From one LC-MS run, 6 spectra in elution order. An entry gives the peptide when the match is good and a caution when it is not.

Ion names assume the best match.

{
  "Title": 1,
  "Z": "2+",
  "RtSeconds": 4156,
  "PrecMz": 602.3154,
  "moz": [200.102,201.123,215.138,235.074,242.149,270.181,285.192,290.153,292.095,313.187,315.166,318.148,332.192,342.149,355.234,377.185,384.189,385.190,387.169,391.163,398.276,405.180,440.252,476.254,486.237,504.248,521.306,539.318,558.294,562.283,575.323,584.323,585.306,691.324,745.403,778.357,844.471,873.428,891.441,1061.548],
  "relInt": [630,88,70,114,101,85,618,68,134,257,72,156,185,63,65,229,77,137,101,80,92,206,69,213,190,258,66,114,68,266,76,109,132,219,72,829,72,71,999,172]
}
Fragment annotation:
332.192 → y3+
562.283 → y5+
691.324 → y6+
778.357 → y7+
891.441 → y8+
1061.548 → y10+
200.102 → b3+
313.187 → b4+
201.123 → y2-NH3+
315.166 → y3-NH3+
873.428 → y8-H2O+
285.192 → a4+
242.149 → internal-AGI
355.234 → internal-AGIL
Call: AAGILSETENAK
Conf.: confident, 99%

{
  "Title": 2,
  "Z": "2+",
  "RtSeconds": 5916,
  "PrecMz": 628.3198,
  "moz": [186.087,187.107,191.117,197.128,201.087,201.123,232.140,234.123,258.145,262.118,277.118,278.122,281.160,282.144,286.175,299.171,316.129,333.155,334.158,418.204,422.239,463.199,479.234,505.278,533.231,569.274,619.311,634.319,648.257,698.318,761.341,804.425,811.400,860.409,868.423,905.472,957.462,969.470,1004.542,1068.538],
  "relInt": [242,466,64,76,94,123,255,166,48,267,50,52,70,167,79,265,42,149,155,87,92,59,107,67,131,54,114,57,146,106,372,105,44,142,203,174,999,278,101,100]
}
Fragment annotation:
232.140 → y2+
418.204 → y4+
533.231 → y5+
648.257 → y6+
761.341 → y7+
860.409 → y8+
957.462 → y9+
479.234 → y9++
186.087 → b2+
299.171 → b3+
281.160 → b3-H2O+
282.144 → b3-NH3+
619.311 → prec-H2O++
197.128 → internal-PV
Call: QGLPVLDDADGR
Conf.: confident, 99%
Probable co-eluting peptide: SVVTGIEM[Oxidation]FQK [z=2] - b2+ 187.107, b3+ 286.175, y3+ 422.239, y4+ 569.274, y5+ 698.318, y6+ 811.400, y7+ 868.423, y8+ 969.470, y9+ 1068.538

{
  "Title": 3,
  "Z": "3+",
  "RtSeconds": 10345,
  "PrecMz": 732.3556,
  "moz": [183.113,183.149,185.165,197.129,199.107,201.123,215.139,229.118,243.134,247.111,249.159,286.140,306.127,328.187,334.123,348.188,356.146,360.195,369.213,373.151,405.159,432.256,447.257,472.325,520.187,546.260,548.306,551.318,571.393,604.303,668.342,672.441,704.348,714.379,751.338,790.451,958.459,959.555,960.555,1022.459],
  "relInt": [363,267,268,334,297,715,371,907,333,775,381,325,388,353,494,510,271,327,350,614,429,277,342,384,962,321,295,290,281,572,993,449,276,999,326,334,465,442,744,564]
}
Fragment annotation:
432.256 → y4+
604.303 → y6+
751.338 → y7+
1022.459 → y10+
229.118 → b2+
328.187 → b3+
958.459 → y10-CH4SO+
201.123 → a2+
286.140 → internal-LGD
356.146 → internal-PEE
Call: VEVITPEEYLGDVM[Oxidation]GDLSGR
Conf.: probable, 90%

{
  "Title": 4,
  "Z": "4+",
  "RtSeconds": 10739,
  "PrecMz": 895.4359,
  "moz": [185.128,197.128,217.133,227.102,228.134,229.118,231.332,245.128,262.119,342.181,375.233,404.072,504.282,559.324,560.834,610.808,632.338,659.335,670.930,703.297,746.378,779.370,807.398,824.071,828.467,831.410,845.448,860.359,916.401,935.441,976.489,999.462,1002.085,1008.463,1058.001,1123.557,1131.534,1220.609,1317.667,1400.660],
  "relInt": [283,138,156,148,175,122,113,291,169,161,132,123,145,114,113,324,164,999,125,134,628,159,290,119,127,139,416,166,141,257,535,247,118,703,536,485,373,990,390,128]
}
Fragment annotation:
375.233 → y3+
504.282 → y4+
632.338 → y5+
746.378 → y6+
845.448 → y7+
976.489 → y8+
1123.557 → y9+
1220.609 → y10+
610.808 → y10++
1317.667 → y11+
659.335 → y11++
779.370 → y20+++
185.128 → b2+
559.324 → b5+
1008.463 → b18++
1058.001 → b19++
1131.534 → b20++
935.441 → b17-NH3++
999.462 → b18-H2O++
217.133 → internal-FP-CO
228.134 → internal-IN
229.118 → internal-LD
245.128 → internal-FP
262.119 → internal-NF
342.181 → internal-FPP
Call: ALINFMLDTHSANHGYTEVFPPFMVNQESLR
Conf.: probable, 90%

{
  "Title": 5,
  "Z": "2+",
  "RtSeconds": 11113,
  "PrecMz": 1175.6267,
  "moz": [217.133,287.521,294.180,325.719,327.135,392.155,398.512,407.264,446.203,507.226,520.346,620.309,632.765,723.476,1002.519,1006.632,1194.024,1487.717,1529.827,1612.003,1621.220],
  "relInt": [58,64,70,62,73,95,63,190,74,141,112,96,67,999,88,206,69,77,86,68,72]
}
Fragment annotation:
723.476 → y7+
1006.632 → y10+
327.135 → b2+
294.180 → internal-VPP
392.155 → internal-YNN
407.264 → internal-PPVL
507.226 → internal-PFFD
520.346 → internal-PPVLL
620.309 → internal-PFFDL
Call: YYNNVAPFFDLPSVPPVLLGK
Conf.: possible, 60%
Not ruled out: something unlisted [possible, 40%]

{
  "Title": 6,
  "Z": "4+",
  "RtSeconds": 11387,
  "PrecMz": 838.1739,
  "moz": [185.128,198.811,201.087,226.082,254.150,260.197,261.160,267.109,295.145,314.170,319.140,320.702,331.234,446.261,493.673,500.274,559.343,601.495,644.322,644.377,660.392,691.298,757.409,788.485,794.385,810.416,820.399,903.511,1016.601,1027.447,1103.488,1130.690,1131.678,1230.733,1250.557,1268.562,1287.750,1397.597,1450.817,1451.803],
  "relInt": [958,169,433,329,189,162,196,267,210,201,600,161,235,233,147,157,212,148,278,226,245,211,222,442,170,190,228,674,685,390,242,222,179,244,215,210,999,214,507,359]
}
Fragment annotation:
260.197 → y2+
331.234 → y3+
446.261 → y4+
559.343 → y5+
660.392 → y6+
788.485 → y7+
903.511 → y8+
1016.601 → y9+
1230.733 → y11+
1287.750 → y12+
644.377 → y12++
1450.817 → y13+
185.128 → b2+
314.170 → b3+
201.087 → internal-AE
261.160 → internal-FI
267.109 → internal-EH
295.145 → internal-FF
319.140 → internal-NGF
Call: IAENGFIEHEFFFGNFYGTLLDKTIDAIK
Conf.: probable, 90%

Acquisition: Taxonomy: Chlorobaculum tepidum TLS. Sample conditions: material: whole cell lysate; time: 20 hours post incubation. The proteins were cleaved with trypsin. Which fragmentation method? HCD.